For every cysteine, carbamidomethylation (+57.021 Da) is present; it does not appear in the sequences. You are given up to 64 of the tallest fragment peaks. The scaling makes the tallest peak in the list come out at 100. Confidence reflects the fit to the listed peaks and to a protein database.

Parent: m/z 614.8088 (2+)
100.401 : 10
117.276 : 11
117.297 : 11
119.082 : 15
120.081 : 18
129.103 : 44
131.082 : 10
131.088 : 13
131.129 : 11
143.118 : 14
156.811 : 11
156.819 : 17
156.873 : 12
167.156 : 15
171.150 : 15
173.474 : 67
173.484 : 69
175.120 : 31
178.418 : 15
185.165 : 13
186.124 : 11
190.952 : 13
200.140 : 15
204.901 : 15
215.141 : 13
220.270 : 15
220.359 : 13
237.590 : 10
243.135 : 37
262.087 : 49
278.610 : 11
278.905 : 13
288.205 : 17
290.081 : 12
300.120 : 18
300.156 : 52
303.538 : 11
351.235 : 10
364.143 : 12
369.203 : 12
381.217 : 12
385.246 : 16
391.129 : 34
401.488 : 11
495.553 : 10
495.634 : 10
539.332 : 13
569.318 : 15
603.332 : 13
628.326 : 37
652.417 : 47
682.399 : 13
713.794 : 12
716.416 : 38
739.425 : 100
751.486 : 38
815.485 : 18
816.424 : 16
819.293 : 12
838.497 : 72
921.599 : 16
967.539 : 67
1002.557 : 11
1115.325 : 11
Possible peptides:
#1 TCEVGLSLHGR | 99%
PTMs: only the fixed ones
Formula: C50H85N17O17S
Error: +0.0 ppm
Explained intensity: 28%
Bonds covered: 7 of 10
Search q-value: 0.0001
From protein: D-lactate dehydrogenase (cytochrome) (DVU_0253, Q72FG1)
Taxon: Nitratidesulfovibrio vulgaris
Residues the ladder does not order: T1-C2, S7-L8, H9-G10
Annotation:
175.120: y(1)
369.203: y(3)
569.318: y(5)
682.399: y(6)
739.425: y(7)
838.497: y(8)
967.539: y(9)
262.087: b(2)
391.129: b(3)

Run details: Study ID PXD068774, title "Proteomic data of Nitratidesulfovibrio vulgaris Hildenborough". The sample under study is from Nitratidesulfovibrio vulgaris str. Hildenborough. Protein cleavage by trypsin. Mass spectrometer Orbitrap Fusion, fragmentation HCD.